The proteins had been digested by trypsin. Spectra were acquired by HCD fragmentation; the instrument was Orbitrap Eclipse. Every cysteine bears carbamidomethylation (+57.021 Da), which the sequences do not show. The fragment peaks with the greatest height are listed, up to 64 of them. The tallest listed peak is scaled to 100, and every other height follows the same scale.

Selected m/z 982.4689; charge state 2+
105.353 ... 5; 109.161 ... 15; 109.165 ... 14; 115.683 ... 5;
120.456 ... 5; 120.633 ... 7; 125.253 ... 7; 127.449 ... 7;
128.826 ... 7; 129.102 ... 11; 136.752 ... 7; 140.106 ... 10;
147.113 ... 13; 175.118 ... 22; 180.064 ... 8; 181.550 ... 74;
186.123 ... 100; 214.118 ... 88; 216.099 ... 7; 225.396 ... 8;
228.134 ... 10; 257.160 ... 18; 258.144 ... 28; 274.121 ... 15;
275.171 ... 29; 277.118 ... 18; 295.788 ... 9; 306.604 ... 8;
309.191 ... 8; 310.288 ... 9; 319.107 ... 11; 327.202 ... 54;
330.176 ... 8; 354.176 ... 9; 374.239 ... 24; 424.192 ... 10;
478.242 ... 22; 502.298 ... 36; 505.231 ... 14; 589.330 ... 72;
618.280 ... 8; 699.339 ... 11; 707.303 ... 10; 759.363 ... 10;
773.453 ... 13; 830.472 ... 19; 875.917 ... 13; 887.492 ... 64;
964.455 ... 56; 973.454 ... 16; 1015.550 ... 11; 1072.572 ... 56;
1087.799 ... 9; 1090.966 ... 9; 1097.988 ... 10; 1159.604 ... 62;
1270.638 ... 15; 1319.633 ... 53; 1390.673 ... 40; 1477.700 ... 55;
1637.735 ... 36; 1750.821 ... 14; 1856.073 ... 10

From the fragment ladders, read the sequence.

The precursor ion (m/z 982.4689, charge 2+) has a neutral mass of 1962.923 Da.

y ions read from the C-terminal end; the starting point is water plus a proton (19.018):
y1 147.113: +128.095 = K
y2 275.171: +128.058 = Q
y3 374.239: +99.068 = V
y? 502.298: +128.059 = a gap (could be Q, or A + G, in either order)
y? 589.330: +87.032 = S
y? 773.453: +184.123 = a gap (could be A + L/I, in either order)
y? 830.472: +57.019 = G
y? 887.492: +57.020 = G
y? 1015.550: +128.058 = Q
y? 1072.572: +57.022 = G
y? 1159.604: +87.032 = S
y? 1319.633: +160.029 = C(+57.02)
y? 1390.673: +71.040 = A
y? 1477.700: +87.027 = S
y? 1637.735: +160.035 = C(+57.02)
y? 1750.821: +113.086 = L/I
From the final y ion to the whole peptide (MH+): 213.11 = a gap (could be G + R, or N + V, in either order)

b series | from N-terminus | start H+ (1.007):
b2 214.118: +213.111 = a gap (could be G + R, or N + V, in either order)
b3 327.202: +113.084 = L/I

Result: (213.111 Da)LCSACSGQGG(184.123 Da)S(128.059 Da)VQK, incomplete where a mass is shown. I and L are not distinguished.

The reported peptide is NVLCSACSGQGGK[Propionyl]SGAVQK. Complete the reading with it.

213.111: NV, 213.111 by calculation
184.123: K[Propionyl], 184.121 by calculation
128.059: GA, 128.059 by calculation
The peptide's calculated mass is 1962.925 Da.

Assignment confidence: 0.90
Interpreted peaks: 129.10 y1-H2O, 147.11 y1, 186.12 a2, 214.12 b2, 216.10 int. SGA, 228.13 int. VQ, 257.16 y2-H2O, 258.14 y2-NH3, 274.12 int. LC, 275.17 y2, 309.19 b3-H2O, 319.11 int. CSA, 327.20 b3, 374.24 y3, 502.30 y5, 589.33 y6, 773.45 y7, 830.47 y8, 875.92 y17(2+), 887.49 y9, 973.45 precursor-H2O(2+), 1015.55 y10, 1072.57 y11, 1159.60 y12, 1319.63 y13, 1390.67 y14, 1477.70 y15, 1637.74 y16, 1750.82 y17